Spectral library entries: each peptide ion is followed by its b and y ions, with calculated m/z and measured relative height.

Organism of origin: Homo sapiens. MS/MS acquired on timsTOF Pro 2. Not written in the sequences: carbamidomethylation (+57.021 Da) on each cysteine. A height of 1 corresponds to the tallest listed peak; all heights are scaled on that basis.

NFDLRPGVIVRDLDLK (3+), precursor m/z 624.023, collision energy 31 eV
1111.626 (0.098)[b10] 1070.657 (0.362)[y9] 971.588 (0.299)[y8]
899.473 (0.447)[b8] 878.509 (0.339)[y15(2+)] 862.478 (0.263)[b15(2+)]
805.936 (0.272)[b14(2+)] 804.975 (0.491)[y14(2+)] 759.436 (0.054)[y6]
747.462 (0.536)[y13(2+)] 691.881 (0.344)[b12(2+)] 690.920 (0.384)[y12(2+)]
490.230 (0.299)[b4] 488.308 (0.384)[y4] 377.146 (0.272)[b3]
262.119 (0.366)[b2] 260.197 (1.000)[y2]

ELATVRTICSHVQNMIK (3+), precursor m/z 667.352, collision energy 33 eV
1330.661 (0.359)[y11] 1131.583 (0.284)[b10] 1116.529 (0.178)[y9]
1044.551 (0.269)[b9] 956.498 (0.197)[y8] 936.003 (0.322)[y16(2+)]
927.472 (0.181)[b16(2+)] 879.461 (0.403)[y15(2+)] 870.930 (0.350)[b15(2+)]
869.466 (0.238)[y7] 843.943 (0.219)[y14(2+)] 805.409 (0.253)[b14(2+)]
793.419 (0.494)[y13(2+)] 771.436 (1.000)[b7] 748.388 (0.337)[b13(2+)]
732.407 (0.216)[y6] 684.359 (0.216)[b12(2+)] 665.834 (0.350)[y11(2+)]
634.824 (0.466)[b11(2+)] 633.339 (0.450)[y5] 615.310 (0.238)[y10(2+)]
442.764 (0.491)[b8(2+)] 435.237 (0.372)[y7(2+)] 415.219 (0.178)[b4]
386.222 (0.291)[b7(2+)] 260.197 (0.359)[y2] 243.134 (0.347)[b2]

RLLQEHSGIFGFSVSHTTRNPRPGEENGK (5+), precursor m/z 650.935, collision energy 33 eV
1109.043 (0.578)[y20(2+)] 1035.509 (0.596)[y19(2+)] 1034.574 (0.590)[b9]
933.464 (0.671)[y17(2+)] 921.490 (0.559)[b8] 864.469 (0.186)[b7]
840.414 (0.354)[y15(2+)] 796.898 (0.646)[y14(2+)] 777.437 (0.484)[b6]
730.337 (0.385)[y7] 728.369 (0.516)[y13(2+)] 640.378 (1.000)[b5]
619.836 (0.671)[b11(2+)] 591.325 (0.851)[b10(2+)] 517.791 (0.633)[b9(2+)]
511.335 (0.745)[b4] 461.249 (0.857)[b8(2+)] 432.738 (0.708)[b7(2+)]
389.222 (0.658)[b6(2+)]

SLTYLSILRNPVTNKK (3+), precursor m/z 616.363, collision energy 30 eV
1382.848 (0.073)[y12] 1258.715 (0.036)[b11] 1161.663 (0.045)[b10]
1069.648 (0.054)[y9] 956.564 (0.082)[y8] 880.525 (0.101)[y15(2+)]
823.983 (1.000)[y14(2+)] 800.462 (0.091)[y7] 773.459 (0.886)[y13(2+)]
691.928 (0.829)[y12(2+)] 686.420 (0.084)[y6] 665.350 (0.052)[b6]
635.385 (0.844)[y11(2+)] 629.861 (0.098)[b11(2+)] 591.870 (0.340)[y10(2+)]
589.367 (0.082)[y5] 581.335 (0.168)[b10(2+)] 578.318 (0.139)[b5]
535.327 (0.129)[y9(2+)] 524.313 (0.128)[b9(2+)] 490.298 (0.048)[y4]
478.785 (0.106)[y8(2+)] 465.234 (0.170)[b4] 400.735 (0.045)[y7(2+)]
389.251 (0.093)[y3] 343.713 (0.178)[y6(2+)] 302.171 (0.122)[b3]
275.208 (0.134)[y2] 201.123 (0.084)[b2]

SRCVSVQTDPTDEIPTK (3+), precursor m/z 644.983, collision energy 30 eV
1430.701 (0.045)[y13] 1244.600 (0.162)[y11] 1231.574 (0.312)[b11]
1116.542 (0.233)[y10] 1033.473 (0.466)[b9] 1015.494 (0.180)[y9]
918.446 (0.323)[b8] 900.467 (1.000)[y8] 817.398 (0.695)[b7]
803.415 (0.451)[y7] 794.867 (0.259)[b14(2+)] 738.325 (0.492)[b13(2+)]
702.367 (0.109)[y6] 689.340 (0.869)[b6] 672.338 (0.308)[y12(2+)]
622.804 (0.361)[y11(2+)] 590.271 (0.646)[b5] 587.340 (0.474)[y5]
558.775 (0.489)[y10(2+)] 517.240 (0.522)[b9(2+)] 508.251 (0.402)[y9(2+)]
503.239 (0.447)[b4] 458.297 (0.256)[y4] 450.737 (0.714)[y8(2+)]
409.203 (0.511)[b7(2+)] 404.171 (0.365)[b3] 345.213 (0.094)[y3]
345.174 (0.451)[b6(2+)] 244.140 (0.312)[b2]

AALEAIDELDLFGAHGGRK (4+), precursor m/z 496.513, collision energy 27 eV
1057.554 (0.343)[y10] 829.443 (0.581)[y8] 813.399 (0.713)[b8]
799.918 (0.755)[y15(2+)] 707.857 (0.678)[y13(2+)] 682.374 (0.329)[y7]
650.344 (1.000)[y12(2+)] 585.823 (0.951)[y11(2+)] 569.329 (0.797)[b6]
554.316 (0.371)[y5] 529.281 (0.531)[y10(2+)] 417.257 (0.552)[y4]
415.225 (0.832)[y8(2+)] 385.208 (0.573)[b4]

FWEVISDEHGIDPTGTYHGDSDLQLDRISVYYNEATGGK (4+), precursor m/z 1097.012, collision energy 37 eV
1428.643 (0.466)[b12] 1351.638 (0.677)[y24(2+)] 1101.521 (0.504)[y10]
964.000 (0.481)[y17(2+)] 877.409 (0.398)[b7] 362.203 (1.000)[y4]

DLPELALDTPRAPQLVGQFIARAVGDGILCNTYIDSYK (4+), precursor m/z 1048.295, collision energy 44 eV
1514.335 (0.446)[b29(2+)] 1280.647 (0.771)[y23(2+)] 1276.588 (0.412)[y10]
1231.113 (0.567)[y22(2+)] 1202.602 (1.000)[y21(2+)] 1163.504 (0.628)[y9]
1123.613 (0.068)[b21(2+)] 1003.473 (0.878)[y8] 968.494 (0.473)[b9]
893.989 (0.351)[b17(2+)] 889.430 (0.615)[y7] 867.446 (0.723)[b8]
788.383 (0.689)[y6] 781.364 (0.615)[y13(2+)] 752.419 (0.338)[b7]
639.335 (0.669)[b6] 638.798 (0.709)[y10(2+)] 625.319 (0.324)[y5]
611.327 (0.541)[b11(2+)] 582.255 (0.743)[y9(2+)] 568.298 (0.534)[b5]
512.235 (0.406)[y4] 455.214 (0.703)[b4] 397.208 (0.574)[y3]

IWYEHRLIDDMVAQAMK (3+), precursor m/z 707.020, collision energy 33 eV
1121.533 (0.418)[y10] 1008.449 (0.241)[y9] 1003.485 (0.336)[y16(2+)]
921.454 (0.414)[b15(2+)] 910.445 (1.000)[y15(2+)] 893.422 (0.105)[y8]
885.935 (0.464)[b14(2+)] 828.913 (0.423)[y14(2+)] 786.387 (0.514)[b12(2+)]
778.395 (0.341)[y7] 764.392 (0.118)[y13(2+)] 736.853 (0.446)[b11(2+)]
729.336 (0.359)[b5] 671.333 (0.432)[b10(2+)] 647.354 (0.359)[y6]
556.306 (0.509)[b8(2+)] 548.286 (0.373)[y5] 477.249 (0.400)[y4]
463.234 (0.368)[b3] 300.171 (0.668)[b2]

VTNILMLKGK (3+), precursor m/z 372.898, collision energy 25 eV
916.565 (0.693)[y8] 802.522 (0.521)[y7] 689.438 (0.900)[y6]
576.354 (0.607)[y5] 445.313 (0.893)[y4] 428.250 (1.000)[b4]
332.229 (0.628)[y3]

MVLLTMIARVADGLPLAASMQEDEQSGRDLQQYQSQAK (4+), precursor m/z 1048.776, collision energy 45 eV
1484.833 (0.288)[b14] 1439.685 (0.233)[y26(2+)] 1371.749 (0.260)[b13]
1354.633 (0.651)[y24(2+)] 1314.727 (0.151)[b12] 1306.106 (0.363)[y23(2+)]
1249.564 (0.870)[y22(2+)] 1214.046 (0.712)[y21(2+)] 1199.700 (0.747)[b11]
1178.527 (0.575)[y20(2+)] 1135.011 (0.603)[y19(2+)] 1069.491 (0.630)[y18(2+)]
1029.595 (0.418)[b9] 1005.462 (0.486)[y17(2+)] 754.876 (0.952)[y13(2+)]
742.920 (0.589)[b14(2+)] 689.372 (0.438)[b6] 686.378 (0.966)[b13(2+)]
657.867 (0.226)[b12(2+)] 457.284 (0.199)[b4] 433.241 (0.473)[y4]
344.200 (1.000)[b3]

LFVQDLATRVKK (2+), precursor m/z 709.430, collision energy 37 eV
1304.769 (0.132)[y11] 1271.747 (0.265)[b11] 1157.700 (0.286)[y10]
1143.652 (0.402)[b10] 1058.632 (0.413)[y9] 1044.584 (0.143)[b9]
930.573 (0.502)[y8] 815.546 (0.413)[y7] 702.462 (0.693)[y6]
631.425 (0.519)[y5] 603.314 (1.000)[b5] 275.208 (0.423)[y2]
261.160 (0.614)[b2]

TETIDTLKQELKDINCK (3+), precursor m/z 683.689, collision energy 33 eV
1275.673 (0.374)[y10] 1159.584 (0.136)[b10] 1147.578 (0.313)[y9]
1019.519 (0.384)[y8] 974.506 (1.000)[y16(2+)] 909.985 (0.737)[y15(2+)]
902.483 (0.409)[b8] 890.476 (0.308)[y7] 859.461 (0.636)[y14(2+)]
802.919 (0.576)[y13(2+)] 777.392 (0.470)[y6] 758.399 (0.510)[b13(2+)]
745.406 (0.364)[y12(2+)] 694.882 (0.586)[y11(2+)] 661.304 (0.313)[b6]
649.297 (0.586)[y5] 638.340 (0.702)[y10(2+)] 580.296 (0.344)[b10(2+)]
560.256 (0.545)[b5] 534.270 (0.374)[y4] 445.229 (0.515)[b4]
421.186 (0.646)[y3] 332.145 (0.606)[b3] 307.143 (0.616)[y2]
231.098 (0.576)[b2]